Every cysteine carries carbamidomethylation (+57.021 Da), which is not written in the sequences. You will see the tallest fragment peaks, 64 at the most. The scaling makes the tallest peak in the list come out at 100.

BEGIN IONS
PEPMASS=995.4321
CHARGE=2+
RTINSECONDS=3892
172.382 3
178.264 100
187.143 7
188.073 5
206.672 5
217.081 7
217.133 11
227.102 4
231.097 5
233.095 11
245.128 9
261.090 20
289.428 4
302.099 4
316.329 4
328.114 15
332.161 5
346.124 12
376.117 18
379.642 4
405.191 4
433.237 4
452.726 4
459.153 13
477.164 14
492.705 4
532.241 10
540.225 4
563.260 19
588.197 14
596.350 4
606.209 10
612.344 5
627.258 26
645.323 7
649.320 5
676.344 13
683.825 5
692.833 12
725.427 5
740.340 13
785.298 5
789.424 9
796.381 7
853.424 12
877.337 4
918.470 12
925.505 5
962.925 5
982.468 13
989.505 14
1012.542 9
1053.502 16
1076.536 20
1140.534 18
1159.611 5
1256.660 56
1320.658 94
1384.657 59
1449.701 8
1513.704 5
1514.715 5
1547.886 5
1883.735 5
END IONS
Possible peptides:
1) MEDTEPFSAELLSAM(ox)M(ox)R - near certain
Elemental formula: C82H132N20O31S3
Monoisotopic mass: 1988.8530 Da
Intensity explained: 63%
Bonds covered: 11 of 16
Order not shown by the fragments: M1-E2, P6-F7, A14-R17
Ion assignments:
233.095,a2
261.090,b2
328.114,internal-EDT-H2O
332.161,internal-PFS
346.124,internal-EDT
376.117,b3
405.191,y3-CH4SO
459.153,b4-H2O
477.164,b4
532.241,internal-PFSAE
540.225,y4
563.260,y5-CH4SO
588.197,b5-H2O
606.209,b5
627.258,y5
645.323,internal-PFSAEL
676.344,y6-CH4SO
683.825,y12-H2O 2+
692.833,y12 2+
740.340,y6
789.424,y7-CH4SO
853.424,y7
918.470,y8-CH4SO
982.468,y8
989.505,y9-CH4SO
1053.502,y9
1076.536,y10-CH4SO
1140.534,y10
1320.658,y12-CH4SO
1384.657,y12
1449.701,y13-CH4SO
1513.704,y13
1514.715,y13 isotope

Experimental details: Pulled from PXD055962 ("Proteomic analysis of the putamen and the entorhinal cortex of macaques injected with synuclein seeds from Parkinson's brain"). Putamen and entorhinal cortex patches lysed in RIPA; 5 µg protein short SDS-PAGE, in-gel trypsin digestion, peptide extraction; label-free LC-MS/MS on Orbitrap Fusion Lumos. Conditions of this sample: organism: Papio (baboon). The protein sample was treated with trypsin for digestion. Spectra were recorded on Orbitrap Fusion Lumos using HCD fragmentation.